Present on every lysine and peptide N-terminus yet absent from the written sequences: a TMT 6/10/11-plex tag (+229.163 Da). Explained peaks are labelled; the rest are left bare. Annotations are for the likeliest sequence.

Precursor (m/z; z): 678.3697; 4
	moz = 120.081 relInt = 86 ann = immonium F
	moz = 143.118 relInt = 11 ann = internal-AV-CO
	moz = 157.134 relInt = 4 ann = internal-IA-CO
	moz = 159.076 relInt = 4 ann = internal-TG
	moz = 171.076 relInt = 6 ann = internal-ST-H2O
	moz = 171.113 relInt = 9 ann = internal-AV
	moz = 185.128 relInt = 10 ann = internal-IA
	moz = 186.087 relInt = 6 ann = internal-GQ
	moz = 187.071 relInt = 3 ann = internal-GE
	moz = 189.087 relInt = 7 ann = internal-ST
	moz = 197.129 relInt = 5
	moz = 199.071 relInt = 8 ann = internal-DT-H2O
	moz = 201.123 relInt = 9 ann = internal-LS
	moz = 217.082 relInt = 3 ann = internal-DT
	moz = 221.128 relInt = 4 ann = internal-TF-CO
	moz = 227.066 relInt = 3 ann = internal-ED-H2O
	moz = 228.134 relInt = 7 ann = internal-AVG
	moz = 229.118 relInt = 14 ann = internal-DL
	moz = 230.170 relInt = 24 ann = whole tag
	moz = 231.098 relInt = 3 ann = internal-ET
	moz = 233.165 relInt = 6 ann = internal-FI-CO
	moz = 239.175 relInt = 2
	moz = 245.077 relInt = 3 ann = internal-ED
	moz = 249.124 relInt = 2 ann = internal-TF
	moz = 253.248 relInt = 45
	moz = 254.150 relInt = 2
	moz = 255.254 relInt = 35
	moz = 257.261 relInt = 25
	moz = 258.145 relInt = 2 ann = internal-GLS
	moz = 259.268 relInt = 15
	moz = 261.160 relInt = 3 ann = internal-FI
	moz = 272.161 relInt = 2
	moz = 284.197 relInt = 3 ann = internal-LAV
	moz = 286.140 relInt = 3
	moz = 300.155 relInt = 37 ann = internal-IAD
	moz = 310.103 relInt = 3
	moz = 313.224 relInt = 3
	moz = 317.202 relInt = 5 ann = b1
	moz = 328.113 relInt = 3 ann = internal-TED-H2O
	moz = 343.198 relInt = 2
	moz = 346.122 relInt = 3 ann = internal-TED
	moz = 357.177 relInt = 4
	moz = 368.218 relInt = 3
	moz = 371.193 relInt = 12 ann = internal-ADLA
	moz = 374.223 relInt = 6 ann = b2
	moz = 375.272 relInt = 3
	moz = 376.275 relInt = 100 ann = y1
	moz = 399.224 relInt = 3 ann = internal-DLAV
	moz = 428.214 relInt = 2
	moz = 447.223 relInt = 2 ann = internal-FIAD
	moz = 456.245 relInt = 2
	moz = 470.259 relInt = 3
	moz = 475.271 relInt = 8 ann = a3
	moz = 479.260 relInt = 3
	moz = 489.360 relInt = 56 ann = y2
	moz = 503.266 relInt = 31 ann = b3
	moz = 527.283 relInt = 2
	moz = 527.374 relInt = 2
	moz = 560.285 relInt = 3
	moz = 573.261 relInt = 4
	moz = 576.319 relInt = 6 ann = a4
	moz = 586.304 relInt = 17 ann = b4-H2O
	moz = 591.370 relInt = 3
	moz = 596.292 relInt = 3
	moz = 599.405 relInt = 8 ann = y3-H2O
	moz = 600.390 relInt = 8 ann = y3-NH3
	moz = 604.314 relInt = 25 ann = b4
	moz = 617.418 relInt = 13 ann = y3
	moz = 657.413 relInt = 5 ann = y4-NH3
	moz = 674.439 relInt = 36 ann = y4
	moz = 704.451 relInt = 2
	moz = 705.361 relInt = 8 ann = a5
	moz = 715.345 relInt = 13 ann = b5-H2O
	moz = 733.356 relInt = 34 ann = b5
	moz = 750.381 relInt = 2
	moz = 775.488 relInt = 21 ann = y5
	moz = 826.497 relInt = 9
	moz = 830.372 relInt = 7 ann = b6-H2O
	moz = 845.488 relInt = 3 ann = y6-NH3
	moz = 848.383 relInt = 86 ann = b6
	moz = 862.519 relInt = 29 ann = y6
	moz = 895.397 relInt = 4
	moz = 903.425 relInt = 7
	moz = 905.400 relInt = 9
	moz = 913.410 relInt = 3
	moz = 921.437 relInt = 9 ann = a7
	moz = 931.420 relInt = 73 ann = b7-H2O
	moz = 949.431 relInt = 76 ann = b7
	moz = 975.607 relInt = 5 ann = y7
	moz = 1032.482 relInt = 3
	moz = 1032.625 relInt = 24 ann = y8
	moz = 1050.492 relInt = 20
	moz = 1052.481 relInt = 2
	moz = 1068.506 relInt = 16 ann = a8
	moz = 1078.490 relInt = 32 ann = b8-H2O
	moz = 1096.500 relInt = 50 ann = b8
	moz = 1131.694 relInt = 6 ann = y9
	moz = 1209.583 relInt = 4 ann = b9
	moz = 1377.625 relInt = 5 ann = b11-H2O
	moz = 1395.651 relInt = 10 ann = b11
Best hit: SGETEDTFIADLAVGLSTGQIK
Confidence: near certain, 99%
PTMs: only the fixed ones | Chemical formula: C113[13C]8H198N26[15N]2O41 | Theoretical neutral mass: 2709.4478 Da | Explained intensity: 83% | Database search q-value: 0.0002 | Protein's organism: Pisum sativum

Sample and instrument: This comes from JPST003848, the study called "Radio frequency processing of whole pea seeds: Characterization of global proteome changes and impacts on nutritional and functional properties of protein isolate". The sample material stems from Lathyrus oleraceus subsp. oleraceus. The sample: material: seed protein isolate. Enzyme: trypsin. Mass spectrometer: Q Exactive.